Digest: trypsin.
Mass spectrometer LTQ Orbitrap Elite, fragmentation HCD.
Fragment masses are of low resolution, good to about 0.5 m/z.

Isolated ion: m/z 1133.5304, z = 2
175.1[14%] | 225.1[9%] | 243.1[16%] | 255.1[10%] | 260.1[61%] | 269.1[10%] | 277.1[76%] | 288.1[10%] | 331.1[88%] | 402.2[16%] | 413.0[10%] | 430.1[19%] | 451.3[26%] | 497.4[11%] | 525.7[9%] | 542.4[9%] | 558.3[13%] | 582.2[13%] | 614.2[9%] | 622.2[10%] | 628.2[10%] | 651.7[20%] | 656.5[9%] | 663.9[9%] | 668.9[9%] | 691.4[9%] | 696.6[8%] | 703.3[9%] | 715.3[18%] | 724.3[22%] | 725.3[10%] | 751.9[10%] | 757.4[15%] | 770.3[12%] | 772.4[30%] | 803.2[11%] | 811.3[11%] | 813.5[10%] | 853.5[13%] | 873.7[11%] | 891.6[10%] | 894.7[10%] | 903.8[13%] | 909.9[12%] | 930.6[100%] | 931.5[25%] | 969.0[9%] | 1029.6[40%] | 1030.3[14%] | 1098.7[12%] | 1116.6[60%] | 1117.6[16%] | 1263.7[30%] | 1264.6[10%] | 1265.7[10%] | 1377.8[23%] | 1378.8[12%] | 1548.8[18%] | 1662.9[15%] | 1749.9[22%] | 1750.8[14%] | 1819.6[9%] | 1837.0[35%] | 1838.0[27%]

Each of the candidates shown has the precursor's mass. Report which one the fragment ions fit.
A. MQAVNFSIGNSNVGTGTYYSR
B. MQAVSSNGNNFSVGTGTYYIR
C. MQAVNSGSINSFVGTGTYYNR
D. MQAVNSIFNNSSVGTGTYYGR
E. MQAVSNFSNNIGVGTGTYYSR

MQAVSSNGNNFSVGTGTYYIR, choice B.

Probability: 99%
Peak annotations:
| m/z | ion |
|---|---|
| 175.1 | y1 |
| 288.1 | y2 |
| 451.3 | y3 |
| 715.3 | y5 |
| 772.4 | y6 |
| 930.6 | y8 |
| 1029.6 | y9 |
| 1116.6 | y10 |
| 1263.7 | y11 |
| 1377.8 | y12 |
| 1548.8 | y14 |
| 1662.9 | y15 |
| 1749.9 | y16 |
| 1837.0 | y17 |
| 969.0 | y18²⁺ |
| 260.1 | b2 |
| 331.1 | b3 |
| 430.1 | b4 |
| 1098.7 | y10-H2O |
| 243.1 | b2-NH3 |
| 757.4 | b8-H2O |
| 402.2 | a4 |
| 931.5 | y8 M+1 |
| 1117.6 | y10 M+1 |
| 1264.6 | y11 M+1 |
| 1378.8 | y12 M+1 |
| 1750.8 | y16 M+1 |
| 1838.0 | y17 M+1 |